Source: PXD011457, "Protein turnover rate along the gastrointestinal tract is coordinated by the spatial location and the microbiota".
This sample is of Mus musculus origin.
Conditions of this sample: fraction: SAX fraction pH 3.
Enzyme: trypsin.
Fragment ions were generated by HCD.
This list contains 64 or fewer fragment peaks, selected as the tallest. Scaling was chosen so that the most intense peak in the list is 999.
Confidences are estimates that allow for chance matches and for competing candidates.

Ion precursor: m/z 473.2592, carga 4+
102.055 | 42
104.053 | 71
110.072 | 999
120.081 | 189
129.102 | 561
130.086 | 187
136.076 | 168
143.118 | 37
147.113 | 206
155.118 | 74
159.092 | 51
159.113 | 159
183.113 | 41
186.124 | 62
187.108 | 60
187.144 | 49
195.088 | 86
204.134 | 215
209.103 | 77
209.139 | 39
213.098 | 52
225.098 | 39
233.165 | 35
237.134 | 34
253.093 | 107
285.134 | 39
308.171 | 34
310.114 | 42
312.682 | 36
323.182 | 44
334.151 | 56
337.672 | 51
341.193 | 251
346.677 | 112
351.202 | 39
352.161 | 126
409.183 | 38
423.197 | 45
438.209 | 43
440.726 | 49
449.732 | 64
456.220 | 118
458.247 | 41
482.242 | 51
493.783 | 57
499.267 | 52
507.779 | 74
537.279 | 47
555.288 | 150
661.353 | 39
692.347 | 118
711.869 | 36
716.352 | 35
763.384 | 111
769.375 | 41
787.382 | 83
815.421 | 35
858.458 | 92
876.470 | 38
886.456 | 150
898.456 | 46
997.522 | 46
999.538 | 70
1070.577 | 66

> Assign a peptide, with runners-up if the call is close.
1. KANIRNMSVIAHVDHGK (prob. 99%)

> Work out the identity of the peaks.
104.053 [immonium M], 110.072 [immonium H], 129.102 [y1-H2O+], 130.086 [y1-NH3+], 147.113 [y1+], 183.113 [b2-NH3+], 186.124 [y2-H2O+], 187.108 [y2-NH3+], 195.088 [internal HG], 204.134 [y2+], 209.103 [internal AH], 209.139 [internal HV-CO], 225.098 [internal DH-CO], 237.134 [internal HV], 253.093 [internal DH], 308.171 [internal AHV], 310.114 [internal DHG], 323.182 [y3-H2O+], 337.672 [y6-H2O++], 341.193 [y3+], 346.677 [y6++], 352.161 [internal HVD], 409.183 [internal VDHG], 423.197 [internal AHVD], 438.209 [y4-H2O+], 449.732 [b8-NH3++], 456.220 [y4+], 458.247 [b8++], 499.267 [b9-NH3++], 507.779 [b9++], 537.279 [y5-H2O+], 555.288 [y5+], 692.347 [y6+], 763.384 [y7+], 858.458 [y8-H2O+], 876.470 [y8+], 898.456 [b8-NH3+], 997.522 [b9-NH3+]

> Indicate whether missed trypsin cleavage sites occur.
2, on the C-terminal side of K1 and R5.